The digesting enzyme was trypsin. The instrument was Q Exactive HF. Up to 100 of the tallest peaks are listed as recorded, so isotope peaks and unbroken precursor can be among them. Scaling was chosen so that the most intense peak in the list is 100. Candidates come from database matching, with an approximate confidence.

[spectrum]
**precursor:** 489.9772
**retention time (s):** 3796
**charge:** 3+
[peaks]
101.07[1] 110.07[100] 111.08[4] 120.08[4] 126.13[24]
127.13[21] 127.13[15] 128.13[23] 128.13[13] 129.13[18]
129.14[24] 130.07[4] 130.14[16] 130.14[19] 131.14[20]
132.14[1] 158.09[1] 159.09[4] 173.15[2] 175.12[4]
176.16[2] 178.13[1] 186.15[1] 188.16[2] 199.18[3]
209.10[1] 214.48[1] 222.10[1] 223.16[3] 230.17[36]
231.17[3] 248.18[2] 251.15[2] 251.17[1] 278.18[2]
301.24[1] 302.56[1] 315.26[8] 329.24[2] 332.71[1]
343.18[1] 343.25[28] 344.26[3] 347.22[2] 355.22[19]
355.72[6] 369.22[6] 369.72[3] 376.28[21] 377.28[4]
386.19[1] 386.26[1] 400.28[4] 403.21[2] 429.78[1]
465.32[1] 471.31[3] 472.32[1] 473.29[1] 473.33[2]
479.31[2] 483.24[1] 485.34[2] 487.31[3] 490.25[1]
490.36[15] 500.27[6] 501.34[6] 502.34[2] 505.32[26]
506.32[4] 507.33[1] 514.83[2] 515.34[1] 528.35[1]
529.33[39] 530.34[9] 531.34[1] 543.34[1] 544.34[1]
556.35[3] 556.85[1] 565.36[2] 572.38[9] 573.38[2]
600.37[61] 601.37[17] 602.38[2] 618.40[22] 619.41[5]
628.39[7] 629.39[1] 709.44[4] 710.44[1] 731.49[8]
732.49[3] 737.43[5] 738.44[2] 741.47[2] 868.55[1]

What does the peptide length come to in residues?
Peptide length = 8 residues.

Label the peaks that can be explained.
110.07 H immonium | 111.08 H immonium iso1 | 126.13 reporter | 127.13 reporter | 127.13 reporter | 128.13 reporter | 128.13 reporter | 129.13 reporter | 129.14 reporter | 130.14 reporter | 130.14 reporter | 131.14 reporter | 132.14 reporter iso1 | 159.09 W immonium | 209.10 internal-AH | 223.16 internal-HL-CO | 230.17 whole tag | 231.17 whole tag iso1 | 251.15 internal-HL | 315.26 a1 | 343.25 b1 | 344.26 b1 iso1 | 369.22 b4^2+ | 369.72 b4^2+ iso1 | 376.28 y1 | 377.28 y1 iso1 | 473.29 b6-H2O^2+ | 487.31 y2-H2O | 501.34 a2 | 502.34 a2 iso1 | 505.32 y2 | 506.32 y2 iso1 | 507.33 y2 iso2 | 529.33 b2 | 530.34 b2 iso1 | 531.34 b2 iso2 | 572.38 a3 | 573.38 a3 iso1 | 600.37 b3 | 601.37 b3 iso1 | 602.38 b3 iso2 | 618.40 y3 | 619.41 y3 iso1 | 709.44 a4 | 710.44 a4 iso1 | 731.49 y4 | 732.49 y4 iso1 | 737.43 b4 | 738.44 b4 iso1 | 868.55 y5

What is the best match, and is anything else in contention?
(tmt)-LWAHLIEK(tmt) [0.99]